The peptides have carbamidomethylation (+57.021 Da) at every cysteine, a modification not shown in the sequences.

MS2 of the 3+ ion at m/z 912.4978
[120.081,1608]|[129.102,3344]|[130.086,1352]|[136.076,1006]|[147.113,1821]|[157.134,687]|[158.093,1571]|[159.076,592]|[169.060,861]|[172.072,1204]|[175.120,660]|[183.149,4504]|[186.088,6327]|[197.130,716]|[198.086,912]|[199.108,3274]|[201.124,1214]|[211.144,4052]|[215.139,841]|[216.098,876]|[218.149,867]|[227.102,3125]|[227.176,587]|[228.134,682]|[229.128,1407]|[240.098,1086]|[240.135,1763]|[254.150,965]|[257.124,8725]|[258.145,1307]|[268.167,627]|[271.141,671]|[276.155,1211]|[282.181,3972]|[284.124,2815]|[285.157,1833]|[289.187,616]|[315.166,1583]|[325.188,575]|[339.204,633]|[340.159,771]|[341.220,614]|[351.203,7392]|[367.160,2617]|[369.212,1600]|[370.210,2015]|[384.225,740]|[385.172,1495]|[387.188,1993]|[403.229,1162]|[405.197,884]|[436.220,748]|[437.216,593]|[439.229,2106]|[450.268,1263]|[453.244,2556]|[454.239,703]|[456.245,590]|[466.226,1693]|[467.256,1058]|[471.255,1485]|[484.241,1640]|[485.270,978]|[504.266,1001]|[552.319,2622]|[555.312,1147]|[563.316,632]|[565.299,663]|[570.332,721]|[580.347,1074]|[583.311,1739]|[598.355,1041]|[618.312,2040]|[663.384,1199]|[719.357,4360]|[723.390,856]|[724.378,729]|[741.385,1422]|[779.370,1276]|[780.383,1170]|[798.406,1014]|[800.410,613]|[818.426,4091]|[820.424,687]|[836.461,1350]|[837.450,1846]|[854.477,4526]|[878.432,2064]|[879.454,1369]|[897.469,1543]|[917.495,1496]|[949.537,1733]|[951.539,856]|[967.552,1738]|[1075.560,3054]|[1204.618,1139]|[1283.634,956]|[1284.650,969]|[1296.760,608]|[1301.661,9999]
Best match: NAALTVGNILPLASVPEGTVVTNVEEK
Certainty: very strong, 99%
Lower-ranked matches: none found
Modifications: none
Chemical formula: C120H203N31O41
Calculated monoisotopic mass: 2734.4753 Da
Precursor mass error: -1.4 ppm
Share of listed intensity explained: 72%
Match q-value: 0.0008
Protein: 60S ribosomal protein L2 (RPL2, A0A229Y1A4)
Species: Aspergillus fumigatus
Matched peaks: 1301.66 = y12 | 257.12 = b3 | 186.09 = b2 | 854.48 = b9 | 183.15 = int. LP-CO | 719.36 = y6 | 818.43 = y7 | 211.14 = int. LP | 282.18 = int. PLA | 129.10 = y1-H2O | 199.11 = int. PE-CO | 227.10 = int. PE | 1075.56 = y10 | 284.12 = int. PEG | 552.32 = b6-H2O | 453.24 = b5-H2O | 618.31 = y5 | 370.21 = b4 | 387.19 = y3-H2O | 837.45 = b9-NH3 | 285.16 = int. GNI | 147.11 = y1 | 583.31 = int. PEGTVV | 967.55 = b10 | 949.54 = b10-H2O | 484.24 = int. PEGTV | 369.21 = int. PLAS | 315.17 = int. VTN | 158.09 = a2 | 917.50 = y8 | 385.17 = int. PEGT | 471.26 = b5 | 741.39 = b8 | 229.13 = a3 | 130.09 = y1-NH3 | 836.46 = b9-H2O | 258.15 = y2-H2O | 201.12 = int. TV | 276.16 = y2 | 172.07 = int. GN | 1204.62 = y11 | 240.10 = b3-NH3 | 504.27 = y4 | 1284.65 = y12-NH3 | 1283.63 = y12-H2O | 198.09 = int. TN-H2O | 405.20 = y3 | 216.10 = int. TN | 169.06 = b2-NH3 | 723.39 = b8-H2O | 215.14 = int. LT | 384.23 = int. VGNI | 570.33 = b6 | 197.13 = int. VP | 228.13 = int. NI | 271.14 = int. VGN | 341.22 = int. NIL | 800.41 = y7-H2O | 159.08 = int. AS | 227.18 = int. IL

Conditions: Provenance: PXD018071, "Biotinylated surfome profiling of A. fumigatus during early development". The sample material stems from Aspergillus fumigatus CEA10. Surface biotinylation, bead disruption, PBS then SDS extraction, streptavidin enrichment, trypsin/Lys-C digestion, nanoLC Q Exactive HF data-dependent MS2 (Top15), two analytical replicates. Sample conditions: strain: CEA10; extract: SDS buffer extract. The sample was digested using trypsin. Note that the instrument was Q Exactive HF.